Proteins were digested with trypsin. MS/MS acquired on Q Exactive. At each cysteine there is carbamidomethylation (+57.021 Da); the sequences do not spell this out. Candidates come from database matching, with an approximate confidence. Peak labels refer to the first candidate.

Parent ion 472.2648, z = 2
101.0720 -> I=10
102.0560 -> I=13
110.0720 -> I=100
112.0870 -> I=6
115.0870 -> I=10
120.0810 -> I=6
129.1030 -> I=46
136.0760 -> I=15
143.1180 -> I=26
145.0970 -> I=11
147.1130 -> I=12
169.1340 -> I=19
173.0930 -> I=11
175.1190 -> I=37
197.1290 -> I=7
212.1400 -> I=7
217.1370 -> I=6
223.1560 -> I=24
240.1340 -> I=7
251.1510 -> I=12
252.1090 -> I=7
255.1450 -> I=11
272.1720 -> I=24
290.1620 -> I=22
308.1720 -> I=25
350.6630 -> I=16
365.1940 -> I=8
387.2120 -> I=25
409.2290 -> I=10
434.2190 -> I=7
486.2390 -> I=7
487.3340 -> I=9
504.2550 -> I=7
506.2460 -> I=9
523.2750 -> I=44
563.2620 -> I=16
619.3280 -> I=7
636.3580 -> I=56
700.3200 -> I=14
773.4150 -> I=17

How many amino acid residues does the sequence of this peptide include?
8 residues long.

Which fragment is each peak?
175.1190 → y1
272.1720 → y2
409.2290 → y3
523.2750 → y4
636.3580 → y5
773.4150 → y6
387.2120 → y6++
308.1720 → b3
255.1450 → y2-NH3
506.2460 → y4-NH3
619.3280 → y5-NH3
290.1620 → b3-H2O
143.1180 → a2
223.1560 → int. IH-CO
251.1510 → int. IH
252.1090 → int. NH
365.1940 → int. HIN
110.0720 → immonium H
112.0870 → immonium R-NH3

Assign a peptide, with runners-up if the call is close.
GIHINHPR
ID confidence: 99%

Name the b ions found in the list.
b3.